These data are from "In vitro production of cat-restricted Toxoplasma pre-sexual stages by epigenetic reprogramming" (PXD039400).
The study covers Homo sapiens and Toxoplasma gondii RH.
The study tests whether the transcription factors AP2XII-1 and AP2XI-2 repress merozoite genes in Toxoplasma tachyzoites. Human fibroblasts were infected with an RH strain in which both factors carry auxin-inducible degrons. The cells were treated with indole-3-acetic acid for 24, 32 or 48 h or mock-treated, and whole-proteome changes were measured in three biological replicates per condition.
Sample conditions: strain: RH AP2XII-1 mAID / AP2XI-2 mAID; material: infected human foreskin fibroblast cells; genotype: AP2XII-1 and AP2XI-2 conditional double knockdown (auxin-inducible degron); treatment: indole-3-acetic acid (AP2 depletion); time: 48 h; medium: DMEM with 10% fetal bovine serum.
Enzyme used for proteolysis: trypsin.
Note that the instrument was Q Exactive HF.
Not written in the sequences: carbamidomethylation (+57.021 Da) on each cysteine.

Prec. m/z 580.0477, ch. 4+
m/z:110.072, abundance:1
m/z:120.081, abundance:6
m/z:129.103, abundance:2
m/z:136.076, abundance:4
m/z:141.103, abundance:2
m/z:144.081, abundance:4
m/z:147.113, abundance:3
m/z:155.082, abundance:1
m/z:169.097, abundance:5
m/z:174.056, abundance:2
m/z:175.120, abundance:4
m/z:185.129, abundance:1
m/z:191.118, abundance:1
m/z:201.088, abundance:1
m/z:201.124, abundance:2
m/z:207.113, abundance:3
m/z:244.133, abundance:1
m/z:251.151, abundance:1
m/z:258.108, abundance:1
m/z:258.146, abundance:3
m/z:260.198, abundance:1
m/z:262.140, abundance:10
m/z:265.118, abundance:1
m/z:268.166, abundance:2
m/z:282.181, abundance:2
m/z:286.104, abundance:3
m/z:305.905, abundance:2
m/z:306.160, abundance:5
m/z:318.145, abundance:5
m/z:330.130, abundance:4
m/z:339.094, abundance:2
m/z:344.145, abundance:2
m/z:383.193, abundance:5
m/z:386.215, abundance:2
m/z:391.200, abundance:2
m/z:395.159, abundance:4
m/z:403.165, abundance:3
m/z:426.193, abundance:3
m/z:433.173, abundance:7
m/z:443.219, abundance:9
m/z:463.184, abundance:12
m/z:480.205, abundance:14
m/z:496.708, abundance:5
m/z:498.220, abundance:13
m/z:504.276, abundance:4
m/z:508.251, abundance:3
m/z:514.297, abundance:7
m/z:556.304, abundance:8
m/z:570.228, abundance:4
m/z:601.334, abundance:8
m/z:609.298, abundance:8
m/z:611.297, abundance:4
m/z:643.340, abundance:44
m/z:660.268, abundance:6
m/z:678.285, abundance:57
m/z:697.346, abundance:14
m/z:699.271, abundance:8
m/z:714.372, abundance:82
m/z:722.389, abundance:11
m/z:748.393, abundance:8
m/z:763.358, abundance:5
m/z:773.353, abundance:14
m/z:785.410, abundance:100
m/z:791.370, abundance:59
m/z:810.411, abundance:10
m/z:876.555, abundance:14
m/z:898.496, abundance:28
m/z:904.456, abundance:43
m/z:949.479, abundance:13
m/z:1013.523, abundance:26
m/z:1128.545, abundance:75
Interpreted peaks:
y1	175.120
y2	306.160
y3	443.219
y4	556.304
y5	643.340
y6	714.372
y7	785.410
y8	898.496
y9	1013.523
y10	1128.545
b2	201.088
y3-NH3	426.193
y6-NH3	697.346
b6-H2O	678.285
b7-H2O	791.370
b8-H2O	904.456
PA-CO internal	141.103
PA internal	169.097
LA internal	185.129
SL internal	201.124
HL internal	251.151
EQ internal	258.108
PAV internal	268.166
LPA internal	282.181
VDD internal	330.130
DDL internal	344.145
PAVD internal	383.193
PAVDD internal	498.220
EQHL internal	508.251
imm(H)	110.072
Peptide: EATEQHLLPAVDDLAASLHMR
Reliability: secure
Molecular formula: C99H161N29O33S
Matched intensity: 73%
Cleavages seen: 11 of 20
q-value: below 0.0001
Observed mass: 2316.162 Da
Residues whose order the peaks leave open: E1-A2, T3-V11